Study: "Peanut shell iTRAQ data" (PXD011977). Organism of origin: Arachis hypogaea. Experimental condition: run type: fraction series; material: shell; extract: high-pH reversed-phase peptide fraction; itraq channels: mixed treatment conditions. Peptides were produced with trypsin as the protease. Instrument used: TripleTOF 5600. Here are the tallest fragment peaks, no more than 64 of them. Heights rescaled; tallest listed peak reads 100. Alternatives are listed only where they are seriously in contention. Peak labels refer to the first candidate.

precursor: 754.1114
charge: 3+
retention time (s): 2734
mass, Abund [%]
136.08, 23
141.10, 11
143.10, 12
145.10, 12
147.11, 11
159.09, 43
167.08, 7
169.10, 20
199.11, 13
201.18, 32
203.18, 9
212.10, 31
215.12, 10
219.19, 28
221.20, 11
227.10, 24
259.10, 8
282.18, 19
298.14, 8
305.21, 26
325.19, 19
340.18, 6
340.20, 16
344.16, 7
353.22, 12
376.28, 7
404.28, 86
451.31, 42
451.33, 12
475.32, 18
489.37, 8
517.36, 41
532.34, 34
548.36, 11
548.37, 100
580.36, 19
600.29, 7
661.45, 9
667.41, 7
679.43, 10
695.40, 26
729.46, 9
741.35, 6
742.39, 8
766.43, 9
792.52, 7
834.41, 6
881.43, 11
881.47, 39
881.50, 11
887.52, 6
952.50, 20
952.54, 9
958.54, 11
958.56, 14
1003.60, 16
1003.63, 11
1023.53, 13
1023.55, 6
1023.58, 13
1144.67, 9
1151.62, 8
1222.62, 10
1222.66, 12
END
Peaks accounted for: 451.31 -> y(1), 580.36 -> y(2), 679.43 -> y(3), 792.52 -> y(4), 1003.60 -> y(6), 766.43 -> y(11)++, 404.28 -> b(1), 517.36 -> b(2), 729.46 -> b(4), 887.52 -> b(6), 958.56 -> b(7), 376.28 -> a(1), 489.37 -> a(2), 325.19 -> int. IPN, 159.09 -> imm. W, 305.21 -> whole tag
ID: (itraq8)-VLPN(deam)GTAWIPNLVEK(itraq8), probability 95%
Elemental formula: C91[13C]14H170N24[15N]2O28
Calculated mass: 2259.3088 Da
Precursor error: +1.6 ppm
Protein: AIG1-type G domain-containing protein (Ahy_A06g029802, A0A445CUB1)
Organism: Arachis hypogaea
Residues the ladder does not order: P3-N4, G5-T6, W8-I9, P10-N11